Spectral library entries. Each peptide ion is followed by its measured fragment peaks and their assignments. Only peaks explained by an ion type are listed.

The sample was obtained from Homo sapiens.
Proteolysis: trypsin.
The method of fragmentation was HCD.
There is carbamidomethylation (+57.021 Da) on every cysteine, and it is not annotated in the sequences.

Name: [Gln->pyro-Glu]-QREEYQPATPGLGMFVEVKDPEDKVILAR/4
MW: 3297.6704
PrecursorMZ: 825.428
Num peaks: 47
120.081 74 immonium F
136.076 128 immonium Y
141.102 79 PA-CO internal
155.081 104 PG internal
169.097 152 PA internal
175.119 261 y(1)
246.156 62 y(2)
268.165 71 PGL internal
270.145 214 PAT internal
325.187 71 PGLG internal
342.129 67 DPE internal
342.213 119 y(3)-NH3
359.239 242 y(3)
409.176 160 b(6)(2+)
456.228 76 PGLGM internal
472.324 132 y(4)
520.808 282 y(9)(2+)
526.224 207 b(4)
571.391 94 y(5)
603.297 81 PGLGMF internal
642.372 58 y(11)(2+)
689.288 280 b(5)
699.487 201 y(6)
738.402 113 y(20)(3+)
756.427 93 y(13)(2+)
789.352 154 a(6)
805.957 104 y(14)(2+)
814.513 90 y(7)
817.347 999 b(6)
879.492 153 y(15)(2+)
945.020 72 y(16)(2+)
957.444 91 a(8)
973.520 149 y(17)(2+)
985.436 209 b(8)
1030.073 80 y(18)(2+)
1040.609 560 y(9)
1058.496 159 a(9)
1058.573 209 y(19)(2+)
1068.473 124 b(9)-H2O
1086.483 263 b(9)
1107.103 432 y(20)(2+)
1107.604 657 y(20)(2+) 13C
1155.639 235 y(10)
1157.628 98 y(21)(2+)
1283.730 194 y(11)
1382.798 108 y(12)
1511.839 125 y(13)
Conf.: 99%

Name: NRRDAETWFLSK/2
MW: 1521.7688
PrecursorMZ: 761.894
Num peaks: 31
120.081 89 immonium F
129.103 82 y(1)-H2O
130.087 34 y(1)-NH3
147.113 76 y(1)
159.092 46 immonium W
216.135 31 y(2)-H2O
234.145 128 y(2)
347.230 83 y(3)
427.251 43 b(3)
494.298 74 y(4)
506.735 31 b(8)-NH3(2+)
515.247 103 b(8)(2+)
542.278 64 b(4)
580.268 43 b(9)-NH3(2+)
588.782 261 b(9)(2+)
645.325 273 b(10)(2+)
679.835 65 b(11)-H2O(2+)
680.325 72 b(11)-NH3(2+)
688.839 181 b(11)(2+)
689.338 188 b(11)(2+) 13C
725.331 46 b(6)-NH3
742.359 51 b(6)
752.887 363 precursor-H2O(2+)
753.381 999 precursor-NH3(2+)
781.425 57 y(6)
826.380 56 b(7)-NH3
981.506 112 y(8)
1012.461 92 b(8)-NH3
1096.532 31 y(9)
1159.529 94 b(9)-NH3
1272.612 61 b(10)-NH3
Conf.: 99%

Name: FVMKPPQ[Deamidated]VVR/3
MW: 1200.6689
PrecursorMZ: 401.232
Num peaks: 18
219.149 364 a(2)
247.144 64 b(2)
260.143 77 MK internal
274.187 32 y(2)
300.179 106 y(5)(2+)
348.706 639 y(6)(2+)
373.256 64 y(3)
404.242 11 y(7)-NH3(2+)
412.754 64 y(7)(2+)
423.224 10 PPQ[Deamidated]V internal
452.251 25 KPPQ[Deamidated] internal
484.288 23 y(4)-H2O
502.299 58 y(4)
527.807 21 y(9)(2+)
599.352 287 y(5)
679.382 34 y(6)-NH3
696.404 999 y(6)
824.500 77 y(7)
Conf.: 99%

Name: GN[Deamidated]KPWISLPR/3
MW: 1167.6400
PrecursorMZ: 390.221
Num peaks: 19
158.092 25 y(1)-NH3
159.091 53 immonium W
173.055 46 b(2)
175.118 192 y(1)
228.133 30 y(4)-NH3(2+)
255.144 177 y(2)-NH3
272.171 350 y(2)
283.140 28 b(3)-H2O
292.645 24 b(5)(2+)
301.147 48 b(3)
385.255 120 y(3)
397.221 29 PWI internal
434.754 37 y(7)(2+)
472.287 999 y(4)
498.803 25 y(8)(2+)
567.257 50 b(5)-NH3
584.281 216 b(5)
585.371 85 y(5)
868.499 51 y(7)
Conf.: 99%